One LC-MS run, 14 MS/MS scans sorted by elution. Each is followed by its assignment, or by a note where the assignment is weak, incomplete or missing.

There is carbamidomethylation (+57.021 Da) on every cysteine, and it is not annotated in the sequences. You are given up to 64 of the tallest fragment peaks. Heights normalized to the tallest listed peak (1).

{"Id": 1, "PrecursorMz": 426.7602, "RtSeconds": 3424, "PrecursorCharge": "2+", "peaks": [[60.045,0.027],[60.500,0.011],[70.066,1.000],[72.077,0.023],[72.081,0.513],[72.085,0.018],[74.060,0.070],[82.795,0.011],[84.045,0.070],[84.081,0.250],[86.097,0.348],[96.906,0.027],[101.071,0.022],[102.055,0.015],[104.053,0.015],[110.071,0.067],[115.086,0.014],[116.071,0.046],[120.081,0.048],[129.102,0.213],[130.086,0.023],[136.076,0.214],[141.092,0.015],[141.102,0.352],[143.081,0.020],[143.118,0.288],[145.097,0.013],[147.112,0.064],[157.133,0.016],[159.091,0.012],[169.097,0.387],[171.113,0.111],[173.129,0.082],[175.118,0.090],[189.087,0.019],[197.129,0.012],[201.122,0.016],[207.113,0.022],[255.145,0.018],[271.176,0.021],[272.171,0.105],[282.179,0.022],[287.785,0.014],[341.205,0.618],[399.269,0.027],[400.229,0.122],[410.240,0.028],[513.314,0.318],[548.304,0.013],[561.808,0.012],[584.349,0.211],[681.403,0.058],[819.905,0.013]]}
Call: VAPAIQPR selected as M+1
Probability: 90%
Competing matches: nothing close
Modified residues: none
Order taken from the database: V1-A2
What each peak is: {"70.07": "imm. P", "341.21": "y6++", "72.08": "imm. V", "169.10": "int(AP)", "141.10": "int(AP-CO)", "86.10": "imm. L/I", "513.31": "y4+", "143.12": "a2+", "584.35": "y5+", "400.23": "y3+", "171.11": "b2+", "272.17": "y2+", "175.12": "y1+", "84.05": "imm. Q-NH3", "681.40": "y6+", "410.24": "int(PAIQ)", "101.07": "imm. Q", "282.18": "int(PAI)", "255.15": "y2-NH3+"}

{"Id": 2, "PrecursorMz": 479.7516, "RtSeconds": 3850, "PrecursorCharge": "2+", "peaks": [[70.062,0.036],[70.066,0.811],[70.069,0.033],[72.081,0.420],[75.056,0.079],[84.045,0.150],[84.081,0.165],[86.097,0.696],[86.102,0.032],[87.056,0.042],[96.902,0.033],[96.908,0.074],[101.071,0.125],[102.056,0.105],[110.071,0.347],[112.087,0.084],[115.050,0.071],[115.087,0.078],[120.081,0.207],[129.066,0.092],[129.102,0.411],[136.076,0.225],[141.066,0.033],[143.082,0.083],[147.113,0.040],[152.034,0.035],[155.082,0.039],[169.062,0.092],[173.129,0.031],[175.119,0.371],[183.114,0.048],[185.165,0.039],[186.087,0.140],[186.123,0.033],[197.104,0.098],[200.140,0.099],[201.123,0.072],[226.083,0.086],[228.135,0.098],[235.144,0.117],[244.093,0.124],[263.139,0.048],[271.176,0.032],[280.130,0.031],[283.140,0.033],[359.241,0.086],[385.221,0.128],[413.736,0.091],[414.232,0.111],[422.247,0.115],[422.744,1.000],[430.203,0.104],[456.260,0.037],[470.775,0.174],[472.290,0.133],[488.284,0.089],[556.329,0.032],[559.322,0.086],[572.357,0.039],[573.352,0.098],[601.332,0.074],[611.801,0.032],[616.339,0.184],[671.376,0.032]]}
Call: ENVGAEIAR
Probability: 85%
Competing matches: nothing close
Modified residues: none
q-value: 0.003
Order taken from the database: E1-N2, I7-A8
What each peak is: {"86.10": "imm. L/I", "72.08": "imm. V", "175.12": "y1+", "616.34": "y6+", "84.05": "imm. E-H2O", "244.09": "b2+", "102.06": "a1+", "228.14": "int(VGA)", "488.28": "y4+", "359.24": "y3+", "559.32": "y5+", "226.08": "b2-H2O+", "112.09": "imm. R-NH3", "87.06": "imm. N"}

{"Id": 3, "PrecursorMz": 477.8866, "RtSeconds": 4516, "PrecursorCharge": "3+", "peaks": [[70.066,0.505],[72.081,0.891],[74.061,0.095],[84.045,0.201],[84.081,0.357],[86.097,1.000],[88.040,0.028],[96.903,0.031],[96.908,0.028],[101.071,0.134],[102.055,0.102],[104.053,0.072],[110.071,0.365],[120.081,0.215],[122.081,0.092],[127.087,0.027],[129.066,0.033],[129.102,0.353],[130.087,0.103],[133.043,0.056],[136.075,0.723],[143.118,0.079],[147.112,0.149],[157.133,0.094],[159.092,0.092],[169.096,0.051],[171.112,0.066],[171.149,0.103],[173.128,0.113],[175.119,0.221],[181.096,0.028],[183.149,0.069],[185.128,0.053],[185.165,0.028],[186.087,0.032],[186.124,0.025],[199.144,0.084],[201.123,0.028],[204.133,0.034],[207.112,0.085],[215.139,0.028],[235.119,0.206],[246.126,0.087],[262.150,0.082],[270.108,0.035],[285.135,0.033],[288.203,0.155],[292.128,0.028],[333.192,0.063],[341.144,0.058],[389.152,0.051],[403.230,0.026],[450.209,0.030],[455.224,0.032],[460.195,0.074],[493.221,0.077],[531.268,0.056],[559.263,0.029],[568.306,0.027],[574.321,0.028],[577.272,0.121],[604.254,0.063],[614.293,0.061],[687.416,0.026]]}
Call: HPGDAVAYQCWK
Probability: 60%
Competing matches: nothing close
What each peak is: {"72.08": "imm. V", "136.08": "imm. Y", "70.07": "imm. P", "110.07": "imm. H", "84.08": "imm. K-NH3", "129.10": "y1-H2O+", "235.12": "b2+", "84.05": "imm. Q-NH3", "147.11": "y1+", "101.07": "imm. Q", "577.27": "b6+", "130.09": "y1-NH3+", "74.06": "y1++", "159.09": "imm. W", "143.12": "int(AV-CO)", "493.22": "y3+", "460.20": "b5-H2O+", "171.11": "int(AV)", "333.19": "y2+", "604.25": "y4-NH3+", "341.14": "int(PGDA)", "133.04": "imm. C(cam)", "389.15": "b4-H2O+", "270.11": "int(PGD)", "559.26": "b6-H2O+", "292.13": "int(YQ)", "88.04": "imm. D"}

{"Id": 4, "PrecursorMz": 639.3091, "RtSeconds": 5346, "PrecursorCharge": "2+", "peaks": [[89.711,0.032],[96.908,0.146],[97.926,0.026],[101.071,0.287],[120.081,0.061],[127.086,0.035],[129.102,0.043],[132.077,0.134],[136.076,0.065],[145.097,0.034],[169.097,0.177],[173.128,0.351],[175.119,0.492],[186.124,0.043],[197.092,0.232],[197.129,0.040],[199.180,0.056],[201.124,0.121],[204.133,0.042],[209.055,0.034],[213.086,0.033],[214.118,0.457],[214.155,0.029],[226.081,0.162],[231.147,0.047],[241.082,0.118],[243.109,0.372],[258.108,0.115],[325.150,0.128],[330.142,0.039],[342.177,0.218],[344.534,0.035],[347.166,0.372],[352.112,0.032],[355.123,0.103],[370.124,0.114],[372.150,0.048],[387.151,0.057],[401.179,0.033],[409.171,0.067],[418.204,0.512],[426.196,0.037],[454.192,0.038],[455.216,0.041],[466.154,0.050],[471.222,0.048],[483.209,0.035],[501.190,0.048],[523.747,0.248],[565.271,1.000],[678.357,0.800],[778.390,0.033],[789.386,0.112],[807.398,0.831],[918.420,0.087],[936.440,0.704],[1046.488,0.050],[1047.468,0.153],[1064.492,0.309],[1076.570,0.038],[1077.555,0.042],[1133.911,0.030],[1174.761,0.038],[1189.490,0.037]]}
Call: no peptide assigned

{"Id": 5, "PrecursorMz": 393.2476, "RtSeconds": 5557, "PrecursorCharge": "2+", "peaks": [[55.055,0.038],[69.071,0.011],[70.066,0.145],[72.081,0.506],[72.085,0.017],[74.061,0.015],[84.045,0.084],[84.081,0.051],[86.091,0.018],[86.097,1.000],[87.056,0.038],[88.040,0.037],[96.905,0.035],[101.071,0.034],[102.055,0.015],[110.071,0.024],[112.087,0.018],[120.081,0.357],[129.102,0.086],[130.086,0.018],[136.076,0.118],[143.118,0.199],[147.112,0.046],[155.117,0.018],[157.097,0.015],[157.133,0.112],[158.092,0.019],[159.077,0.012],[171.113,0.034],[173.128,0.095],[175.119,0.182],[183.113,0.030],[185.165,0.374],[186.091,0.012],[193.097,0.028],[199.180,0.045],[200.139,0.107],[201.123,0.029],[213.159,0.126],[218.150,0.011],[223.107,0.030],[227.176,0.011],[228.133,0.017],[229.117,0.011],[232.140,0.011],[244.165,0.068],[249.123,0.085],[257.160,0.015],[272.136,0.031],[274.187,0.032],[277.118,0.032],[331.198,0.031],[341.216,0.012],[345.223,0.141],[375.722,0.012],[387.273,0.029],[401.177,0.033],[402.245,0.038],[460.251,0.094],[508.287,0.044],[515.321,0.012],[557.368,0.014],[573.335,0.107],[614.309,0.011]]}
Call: VLIDAVR
Probability: 80%
Competing matches: nothing close
What each peak is: {"86.10": "imm. L/I", "72.08": "imm. V", "185.17": "a2+", "143.12": "int(AV-CO)", "175.12": "y1+", "345.22": "y3+", "213.16": "b2+", "573.34": "y5+", "460.25": "y4+", "199.18": "int(LI-CO)", "88.04": "imm. D", "171.11": "int(AV)", "274.19": "y2+", "201.12": "int(ID-CO)", "158.09": "y1-NH3+", "112.09": "imm. R-NH3", "257.16": "y2-NH3+", "227.18": "int(LI)", "229.12": "int(ID)"}

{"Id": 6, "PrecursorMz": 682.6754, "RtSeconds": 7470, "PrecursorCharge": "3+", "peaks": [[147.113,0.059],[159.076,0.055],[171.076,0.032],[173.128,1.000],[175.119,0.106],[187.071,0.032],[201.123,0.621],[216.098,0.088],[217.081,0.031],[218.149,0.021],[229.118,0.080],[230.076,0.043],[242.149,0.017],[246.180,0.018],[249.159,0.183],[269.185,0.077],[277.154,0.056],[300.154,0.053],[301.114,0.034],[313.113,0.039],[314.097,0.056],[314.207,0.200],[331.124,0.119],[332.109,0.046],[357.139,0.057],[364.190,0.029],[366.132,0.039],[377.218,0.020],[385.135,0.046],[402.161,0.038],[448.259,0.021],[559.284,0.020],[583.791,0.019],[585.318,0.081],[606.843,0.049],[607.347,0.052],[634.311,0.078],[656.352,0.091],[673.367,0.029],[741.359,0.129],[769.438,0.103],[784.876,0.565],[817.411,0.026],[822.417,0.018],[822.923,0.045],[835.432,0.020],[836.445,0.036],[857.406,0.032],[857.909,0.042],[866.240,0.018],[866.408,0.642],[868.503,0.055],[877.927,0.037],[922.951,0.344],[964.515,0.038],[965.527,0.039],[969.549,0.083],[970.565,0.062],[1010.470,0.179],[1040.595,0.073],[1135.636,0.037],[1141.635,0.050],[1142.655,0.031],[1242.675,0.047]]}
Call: not identified
Part of the spectrum fits: TNDAAGDGTTTATVLAHAMVK [z=3] - y1+ 147.11, b2+ 216.10, y2+ 246.18, b3+ 331.12, b4+ 402.16, y4+ 448.26, y5+ 585.32, y6+ 656.35, y7+ 769.44, y8+ 868.50, y9+ 969.55, y10+ 1040.60, y11+ 1141.64

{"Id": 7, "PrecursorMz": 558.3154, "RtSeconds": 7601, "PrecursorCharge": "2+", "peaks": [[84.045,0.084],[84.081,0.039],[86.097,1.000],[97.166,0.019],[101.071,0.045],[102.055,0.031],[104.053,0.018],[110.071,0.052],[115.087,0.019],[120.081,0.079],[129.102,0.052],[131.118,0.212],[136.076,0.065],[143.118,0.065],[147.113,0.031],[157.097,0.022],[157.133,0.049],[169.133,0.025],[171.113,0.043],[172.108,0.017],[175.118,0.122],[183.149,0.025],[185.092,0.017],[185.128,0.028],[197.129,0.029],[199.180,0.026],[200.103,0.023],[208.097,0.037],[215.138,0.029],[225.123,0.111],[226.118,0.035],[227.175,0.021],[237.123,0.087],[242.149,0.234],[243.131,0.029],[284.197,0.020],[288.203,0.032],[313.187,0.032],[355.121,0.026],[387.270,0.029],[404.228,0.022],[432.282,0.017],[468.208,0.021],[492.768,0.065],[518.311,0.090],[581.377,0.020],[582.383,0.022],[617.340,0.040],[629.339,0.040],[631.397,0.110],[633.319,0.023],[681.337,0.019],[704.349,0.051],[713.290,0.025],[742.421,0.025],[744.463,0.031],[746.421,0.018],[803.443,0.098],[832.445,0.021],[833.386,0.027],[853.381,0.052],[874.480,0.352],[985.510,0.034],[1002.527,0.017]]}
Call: no reliable match

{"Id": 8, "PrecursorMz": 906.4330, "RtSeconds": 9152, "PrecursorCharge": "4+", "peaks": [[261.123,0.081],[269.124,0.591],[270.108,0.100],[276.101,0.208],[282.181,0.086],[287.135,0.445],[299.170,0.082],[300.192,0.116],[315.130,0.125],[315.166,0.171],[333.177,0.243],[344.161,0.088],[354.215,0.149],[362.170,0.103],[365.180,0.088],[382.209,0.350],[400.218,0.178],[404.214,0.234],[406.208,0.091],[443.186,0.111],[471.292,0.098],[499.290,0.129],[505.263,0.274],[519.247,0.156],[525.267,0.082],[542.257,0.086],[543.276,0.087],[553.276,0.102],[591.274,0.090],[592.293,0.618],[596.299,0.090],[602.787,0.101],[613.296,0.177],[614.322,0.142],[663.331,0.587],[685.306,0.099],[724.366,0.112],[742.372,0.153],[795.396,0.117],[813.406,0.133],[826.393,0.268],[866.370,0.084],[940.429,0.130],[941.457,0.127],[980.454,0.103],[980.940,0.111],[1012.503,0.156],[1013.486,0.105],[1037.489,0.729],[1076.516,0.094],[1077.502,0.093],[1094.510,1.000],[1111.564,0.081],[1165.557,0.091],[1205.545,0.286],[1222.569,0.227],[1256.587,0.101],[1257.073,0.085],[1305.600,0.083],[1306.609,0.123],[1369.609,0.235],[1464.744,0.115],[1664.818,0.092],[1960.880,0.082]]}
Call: SQSLVDGAAQAVYNKFPYTTQMQGPNYASTAEGK
Probability: 90%
Competing matches: nothing close
Modified residues: none
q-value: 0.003
Order taken from the database: S1-M22, E32-K34
What each peak is: {"1094.51": "y11+", "1037.49": "y10+", "592.29": "y6+", "269.12": "int(GPN)", "663.33": "y7+", "1205.55": "y12-NH3+", "505.26": "y5+", "826.39": "y8+", "333.18": "y3+", "404.21": "y4+", "1222.57": "y12+", "315.17": "y3-H2O+", "519.25": "y10++", "940.43": "y9+", "315.13": "int(DGAA)", "300.19": "int(SLV)", "362.17": "int(PYT)", "553.28": "int(YNKF)", "1256.59": "b23-NH3++", "602.79": "y12-H2O++", "406.21": "int(YNK)", "591.27": "int(PYTTQ)", "344.16": "int(PYT-H2O)", "282.18": "int(SLV-H2O)", "299.17": "int(QAV)", "261.12": "int(PY)"}

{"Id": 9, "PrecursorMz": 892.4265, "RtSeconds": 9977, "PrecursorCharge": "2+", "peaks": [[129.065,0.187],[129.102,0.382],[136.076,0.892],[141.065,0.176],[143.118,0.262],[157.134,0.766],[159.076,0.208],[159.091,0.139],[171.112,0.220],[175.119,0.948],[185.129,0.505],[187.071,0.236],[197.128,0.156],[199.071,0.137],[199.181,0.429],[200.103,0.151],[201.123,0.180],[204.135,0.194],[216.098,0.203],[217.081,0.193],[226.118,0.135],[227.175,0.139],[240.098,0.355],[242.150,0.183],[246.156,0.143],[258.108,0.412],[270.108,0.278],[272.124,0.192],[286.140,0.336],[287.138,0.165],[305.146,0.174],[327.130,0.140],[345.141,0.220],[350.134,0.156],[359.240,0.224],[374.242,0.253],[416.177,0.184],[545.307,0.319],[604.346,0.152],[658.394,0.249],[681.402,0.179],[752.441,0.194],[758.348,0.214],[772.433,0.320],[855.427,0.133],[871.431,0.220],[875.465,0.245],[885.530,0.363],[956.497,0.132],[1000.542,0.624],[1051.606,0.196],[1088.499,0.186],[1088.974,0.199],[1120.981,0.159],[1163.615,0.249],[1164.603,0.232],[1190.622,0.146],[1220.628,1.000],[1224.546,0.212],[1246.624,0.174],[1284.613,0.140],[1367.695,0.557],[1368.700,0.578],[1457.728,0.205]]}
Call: ASEQFGYDLDLGEIAR
Probability: 95%
Competing matches: nothing close
Modified residues: none
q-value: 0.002
Order taken from the database: A1-S2, E3-Q4, F5-G6, Y7-D10, G12-E13
What each peak is: {"175.12": "y1+", "136.08": "imm. Y", "1368.70": "y12+", "286.14": "int(DLG)", "545.31": "y5+", "270.11": "b3-H2O+", "658.39": "y6+", "1164.60": "y10+", "359.24": "y3+", "345.14": "int(SEQ)", "159.08": "b2+", "416.18": "b4+", "141.07": "b2-H2O+", "246.16": "y2+", "327.13": "int(SEQ-H2O)"}

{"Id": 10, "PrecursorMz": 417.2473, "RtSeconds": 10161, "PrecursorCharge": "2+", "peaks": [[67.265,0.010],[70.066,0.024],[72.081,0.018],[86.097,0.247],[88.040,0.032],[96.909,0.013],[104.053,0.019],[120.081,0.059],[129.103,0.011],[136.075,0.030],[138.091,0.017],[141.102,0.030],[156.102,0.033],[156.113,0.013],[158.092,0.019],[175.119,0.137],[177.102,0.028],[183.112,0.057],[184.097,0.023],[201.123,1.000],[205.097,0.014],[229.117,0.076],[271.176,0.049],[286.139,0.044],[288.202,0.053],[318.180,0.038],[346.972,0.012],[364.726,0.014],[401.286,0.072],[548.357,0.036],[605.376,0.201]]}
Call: TSPFLIR
Probability: 65%
Competing matches: nothing close
What each peak is: {"86.10": "imm. L/I", "175.12": "y1+", "401.29": "y3+", "120.08": "imm. F", "288.20": "y2+", "271.18": "y2-NH3+", "286.14": "b3+", "548.36": "y4+", "70.07": "imm. P", "158.09": "y1-NH3+"}

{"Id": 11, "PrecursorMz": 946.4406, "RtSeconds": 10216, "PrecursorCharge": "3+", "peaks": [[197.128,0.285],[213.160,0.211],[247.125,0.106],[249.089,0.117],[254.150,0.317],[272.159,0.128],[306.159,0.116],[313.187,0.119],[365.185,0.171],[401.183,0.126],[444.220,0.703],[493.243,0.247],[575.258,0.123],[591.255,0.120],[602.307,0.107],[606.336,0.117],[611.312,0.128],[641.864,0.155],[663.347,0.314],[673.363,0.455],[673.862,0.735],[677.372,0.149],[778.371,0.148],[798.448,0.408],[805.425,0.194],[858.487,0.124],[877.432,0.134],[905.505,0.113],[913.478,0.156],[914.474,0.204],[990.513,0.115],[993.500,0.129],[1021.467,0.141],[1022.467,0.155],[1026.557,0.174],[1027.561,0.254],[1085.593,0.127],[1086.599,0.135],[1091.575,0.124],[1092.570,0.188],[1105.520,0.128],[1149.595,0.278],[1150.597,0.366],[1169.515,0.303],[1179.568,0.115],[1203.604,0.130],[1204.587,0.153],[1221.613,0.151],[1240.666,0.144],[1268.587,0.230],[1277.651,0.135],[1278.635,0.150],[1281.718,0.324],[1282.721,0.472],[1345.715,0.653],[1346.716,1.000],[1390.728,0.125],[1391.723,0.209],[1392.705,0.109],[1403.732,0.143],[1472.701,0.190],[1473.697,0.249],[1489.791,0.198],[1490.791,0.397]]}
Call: no reliable match

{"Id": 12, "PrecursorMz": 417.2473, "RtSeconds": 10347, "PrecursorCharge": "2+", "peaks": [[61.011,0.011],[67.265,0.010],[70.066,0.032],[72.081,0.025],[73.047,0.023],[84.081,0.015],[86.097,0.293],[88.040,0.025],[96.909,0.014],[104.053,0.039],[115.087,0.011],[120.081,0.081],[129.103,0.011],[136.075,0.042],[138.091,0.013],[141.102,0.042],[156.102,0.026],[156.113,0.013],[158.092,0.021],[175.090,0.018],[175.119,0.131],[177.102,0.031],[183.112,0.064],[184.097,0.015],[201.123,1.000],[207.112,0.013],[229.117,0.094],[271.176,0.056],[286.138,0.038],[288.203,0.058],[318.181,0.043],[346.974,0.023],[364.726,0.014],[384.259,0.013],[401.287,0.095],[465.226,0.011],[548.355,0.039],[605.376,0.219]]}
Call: TSPFLIR
Probability: 65%
Competing matches: nothing close
What each peak is: {"86.10": "imm. L/I", "175.12": "y1+", "401.29": "y3+", "120.08": "imm. F", "288.20": "y2+", "271.18": "y2-NH3+", "548.36": "y4+", "286.14": "b3+", "70.07": "imm. P", "158.09": "y1-NH3+", "384.26": "y3-NH3+"}

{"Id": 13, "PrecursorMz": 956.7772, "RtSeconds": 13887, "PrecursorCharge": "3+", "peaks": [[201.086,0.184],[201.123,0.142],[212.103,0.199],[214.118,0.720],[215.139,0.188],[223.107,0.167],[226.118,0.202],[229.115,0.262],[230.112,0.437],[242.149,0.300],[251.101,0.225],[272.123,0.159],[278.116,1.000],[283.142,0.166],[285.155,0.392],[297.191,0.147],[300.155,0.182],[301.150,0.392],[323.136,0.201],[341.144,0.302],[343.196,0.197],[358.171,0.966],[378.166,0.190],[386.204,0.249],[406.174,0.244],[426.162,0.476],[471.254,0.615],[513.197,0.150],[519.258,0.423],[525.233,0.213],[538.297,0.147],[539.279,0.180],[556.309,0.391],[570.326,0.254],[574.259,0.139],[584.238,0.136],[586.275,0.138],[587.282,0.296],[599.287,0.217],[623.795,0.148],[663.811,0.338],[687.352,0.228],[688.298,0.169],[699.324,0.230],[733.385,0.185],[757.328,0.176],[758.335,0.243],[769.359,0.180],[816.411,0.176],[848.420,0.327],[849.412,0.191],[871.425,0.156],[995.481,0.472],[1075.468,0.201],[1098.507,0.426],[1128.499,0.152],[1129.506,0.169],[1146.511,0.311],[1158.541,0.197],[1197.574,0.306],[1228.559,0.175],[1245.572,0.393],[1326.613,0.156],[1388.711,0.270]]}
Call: none found

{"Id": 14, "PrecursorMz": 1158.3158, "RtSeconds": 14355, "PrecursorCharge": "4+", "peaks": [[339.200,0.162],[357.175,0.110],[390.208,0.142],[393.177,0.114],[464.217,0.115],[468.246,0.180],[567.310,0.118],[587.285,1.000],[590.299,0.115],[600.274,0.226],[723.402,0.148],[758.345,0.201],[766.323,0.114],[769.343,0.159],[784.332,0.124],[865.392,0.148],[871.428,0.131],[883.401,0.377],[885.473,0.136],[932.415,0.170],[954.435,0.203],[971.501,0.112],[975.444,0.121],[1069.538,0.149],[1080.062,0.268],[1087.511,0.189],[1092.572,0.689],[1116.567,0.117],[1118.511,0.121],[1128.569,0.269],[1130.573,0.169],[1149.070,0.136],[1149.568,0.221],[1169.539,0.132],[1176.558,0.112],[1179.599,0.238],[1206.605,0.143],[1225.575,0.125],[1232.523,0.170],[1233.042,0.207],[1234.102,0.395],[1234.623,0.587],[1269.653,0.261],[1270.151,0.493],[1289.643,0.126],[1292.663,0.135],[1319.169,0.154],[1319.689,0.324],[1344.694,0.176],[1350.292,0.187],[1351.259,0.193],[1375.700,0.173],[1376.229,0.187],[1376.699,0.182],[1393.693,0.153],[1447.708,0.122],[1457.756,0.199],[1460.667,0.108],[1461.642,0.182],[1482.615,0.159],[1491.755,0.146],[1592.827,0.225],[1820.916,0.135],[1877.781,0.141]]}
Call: unidentified

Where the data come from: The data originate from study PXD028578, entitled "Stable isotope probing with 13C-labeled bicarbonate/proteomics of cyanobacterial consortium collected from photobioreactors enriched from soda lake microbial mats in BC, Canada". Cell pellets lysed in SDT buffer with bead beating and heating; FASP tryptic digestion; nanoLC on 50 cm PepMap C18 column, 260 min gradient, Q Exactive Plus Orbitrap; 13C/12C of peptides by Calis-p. Sample conditions: organism: cyanobacterial consortium (Candidatus Phormidium alkaliphilum with heterotrophic bacteria); material: cell pellet; treatment: 13C-bicarbonate (2% 13C); setting: stirred photobioreactor, 16:8 h light:dark. Protease: trypsin. Fragmentation = HCD.